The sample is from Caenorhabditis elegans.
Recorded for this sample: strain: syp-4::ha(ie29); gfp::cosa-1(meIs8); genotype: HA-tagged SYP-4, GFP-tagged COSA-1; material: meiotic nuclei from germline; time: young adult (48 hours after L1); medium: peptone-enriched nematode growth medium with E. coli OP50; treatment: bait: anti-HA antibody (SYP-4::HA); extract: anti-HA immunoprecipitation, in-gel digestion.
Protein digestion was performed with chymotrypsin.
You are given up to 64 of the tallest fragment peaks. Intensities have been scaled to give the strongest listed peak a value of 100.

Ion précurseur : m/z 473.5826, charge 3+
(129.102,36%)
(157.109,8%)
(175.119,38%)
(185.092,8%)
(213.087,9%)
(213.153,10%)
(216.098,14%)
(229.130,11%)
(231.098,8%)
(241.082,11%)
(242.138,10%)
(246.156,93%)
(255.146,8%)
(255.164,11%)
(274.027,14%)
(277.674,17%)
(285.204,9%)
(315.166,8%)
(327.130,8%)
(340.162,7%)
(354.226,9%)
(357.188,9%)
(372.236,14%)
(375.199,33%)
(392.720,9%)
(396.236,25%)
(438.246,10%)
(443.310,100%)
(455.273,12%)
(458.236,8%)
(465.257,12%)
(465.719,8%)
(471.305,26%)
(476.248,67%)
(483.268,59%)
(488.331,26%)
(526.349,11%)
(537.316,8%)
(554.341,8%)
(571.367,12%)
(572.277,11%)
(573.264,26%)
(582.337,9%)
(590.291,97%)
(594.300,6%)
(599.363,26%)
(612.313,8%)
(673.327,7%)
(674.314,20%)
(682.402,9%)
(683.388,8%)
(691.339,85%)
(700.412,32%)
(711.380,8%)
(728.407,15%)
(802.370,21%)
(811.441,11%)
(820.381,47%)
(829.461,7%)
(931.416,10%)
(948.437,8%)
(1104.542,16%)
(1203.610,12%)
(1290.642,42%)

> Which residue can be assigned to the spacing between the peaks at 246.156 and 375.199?
A gap of 129.043 fits glutamate (E), residue mass 129.043.

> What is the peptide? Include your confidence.
RKSVQETNTEAR
Confidence: almost certain, 99%

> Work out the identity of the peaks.
157.11 is y1-H2O; 175.12 is y1; 213.09 is int ET-H2O; 216.10 is int TN; 229.13 is y2-NH3; 231.10 is int ET; 246.16 is y2; 285.20 is b2; 315.17 is int SVQ; 354.23 is b3-H2O; 357.19 is y3-H2O; 372.24 is b3; 375.20 is y3; 443.31 is a4; 458.24 is y4-H2O; 465.72 is y8-H2O^2; 471.31 is b4; 476.25 is y4; 571.37 is a5; 572.28 is y5-H2O; 573.26 is y5-NH3; 582.34 is b5-NH3; 590.29 is y5; 599.36 is b5; 673.33 is y6-H2O; 674.31 is y6-NH3; 691.34 is y6; 700.41 is a6; 711.38 is b6-NH3; 728.41 is b6; 802.37 is y7-H2O; 811.44 is b7-H2O; 820.38 is y7; 829.46 is b7; 931.42 is y8-NH3; 948.44 is y8